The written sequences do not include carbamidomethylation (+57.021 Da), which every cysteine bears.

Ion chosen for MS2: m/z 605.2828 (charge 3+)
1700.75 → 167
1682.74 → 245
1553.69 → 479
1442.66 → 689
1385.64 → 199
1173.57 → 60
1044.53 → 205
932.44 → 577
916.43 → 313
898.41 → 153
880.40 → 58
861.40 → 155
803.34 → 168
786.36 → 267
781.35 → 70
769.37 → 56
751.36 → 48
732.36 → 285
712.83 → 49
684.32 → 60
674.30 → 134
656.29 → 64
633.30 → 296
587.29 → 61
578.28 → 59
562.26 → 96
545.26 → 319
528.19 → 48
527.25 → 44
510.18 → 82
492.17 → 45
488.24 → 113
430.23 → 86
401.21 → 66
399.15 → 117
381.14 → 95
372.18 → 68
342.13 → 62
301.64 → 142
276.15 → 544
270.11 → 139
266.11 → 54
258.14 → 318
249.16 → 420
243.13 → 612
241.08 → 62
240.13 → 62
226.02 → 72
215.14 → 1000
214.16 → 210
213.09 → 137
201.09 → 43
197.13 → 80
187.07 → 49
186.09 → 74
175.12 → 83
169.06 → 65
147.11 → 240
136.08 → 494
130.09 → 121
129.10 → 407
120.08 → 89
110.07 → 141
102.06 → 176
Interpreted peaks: y1 +K 147.11; y2 +E 276.15; y4 +PD 488.24; y5 +G 545.26; y6 +E 674.30; y7 +E 803.34; y8 +L 916.43; y9 +K 1044.53; y10 +E 1173.57; y10 2+ 587.29; y12 +PD 1385.64; y13 +G 1442.66; y14 2+ +E 786.36; y15 +E 1700.75; b2 +LE 243.13; b3 +E 372.18; b8 898.41; y1-H2O 129.10; y1-NH3 130.09; y2-H2O 258.14; y5-H2O 527.25; y6-H2O 656.29; y10-H2O 2+ 578.28; y12-H2O 2+ 684.32; y13-H2O 2+ 712.83; y14-H2O 1553.69; y15-H2O 1682.74; b8-H2O 880.40; b10-NH3 2+ 562.26; a2 215.14; int EG-H2O 169.06; int EG 187.07; int PD 213.09; int GPD 270.11; int PDE 342.13; int EGPD 399.15; imm E 102.06
Leading candidate: LEEGPDEKLEEGPDEK 99%
Backbone bonds with an ion: 13 of 15; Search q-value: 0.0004; Protein match: MGC86518 protein (serpinf2.S, Q66IN0); Organism: Xenopus laevis; Precursor neutral mass: 1812.827 Da

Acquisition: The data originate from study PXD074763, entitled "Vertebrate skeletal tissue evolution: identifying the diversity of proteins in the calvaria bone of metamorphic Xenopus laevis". Source species: Xenopus laevis. Recorded for this sample: material: calvaria bone (frontoparietal); time: stage NF60 (metamorphic tadpole). The protein sample was treated with trypsin for digestion. Instrument used: Q Exactive HF-X. Fragments with a clear isotope pattern were recalculated as singly charged ions.